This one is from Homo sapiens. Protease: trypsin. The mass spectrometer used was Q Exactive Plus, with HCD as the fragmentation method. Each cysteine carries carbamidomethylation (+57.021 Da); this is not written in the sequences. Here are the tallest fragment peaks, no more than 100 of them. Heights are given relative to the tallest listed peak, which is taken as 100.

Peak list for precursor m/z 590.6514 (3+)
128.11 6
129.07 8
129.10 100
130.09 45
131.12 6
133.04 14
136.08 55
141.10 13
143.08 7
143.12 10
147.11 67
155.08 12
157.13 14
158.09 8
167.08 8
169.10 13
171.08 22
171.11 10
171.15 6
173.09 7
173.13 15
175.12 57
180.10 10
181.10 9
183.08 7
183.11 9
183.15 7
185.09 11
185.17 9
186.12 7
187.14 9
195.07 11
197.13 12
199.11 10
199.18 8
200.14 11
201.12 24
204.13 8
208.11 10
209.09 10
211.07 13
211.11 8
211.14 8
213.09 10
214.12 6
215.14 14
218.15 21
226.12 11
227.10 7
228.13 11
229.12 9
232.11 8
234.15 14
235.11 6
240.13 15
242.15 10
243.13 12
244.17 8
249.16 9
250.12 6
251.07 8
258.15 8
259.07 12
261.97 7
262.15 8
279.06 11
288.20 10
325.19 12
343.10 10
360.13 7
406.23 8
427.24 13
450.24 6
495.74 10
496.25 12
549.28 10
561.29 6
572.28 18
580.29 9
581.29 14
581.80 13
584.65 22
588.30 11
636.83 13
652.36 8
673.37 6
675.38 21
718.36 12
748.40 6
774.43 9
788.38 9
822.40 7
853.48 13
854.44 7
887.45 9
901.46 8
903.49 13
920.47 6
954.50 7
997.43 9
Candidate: QPLQKPSHCTIYVAK
Probability: 99%
Formula: C79H128N22O22S
Mass error: +1.7 ppm
Explained intensity: 35%
Bond coverage: 6 of 14
Source protein: Leucine--tRNA ligase, cytoplasmic (LARS1, Q9P2J5)
Organism: Homo sapiens
Measured neutral mass: 1768.932 Da
Stretches of unproven order: Q1-P2, L3-K5, P6-S7, C9-V13
Fragment annotation: 147.11 is y1 | 218.15 is y2 | 854.44 is y7 | 496.25 is y8^2 | 588.30 is y10^2 | 226.12 is b2 | 129.10 is y1-H2O | 130.09 is y1-NH3 | 200.14 is y2-H2O | 201.12 is y2-NH3 | 208.11 is b2-H2O | 209.09 is b2-NH3 | 450.24 is b4-NH3 | 675.38 is b6-NH3 | 580.29 is b10-H2O^2 | 636.83 is b11-H2O^2 | 718.36 is b12-H2O^2 | 133.04 is immonium C(cam) | 136.08 is immonium Y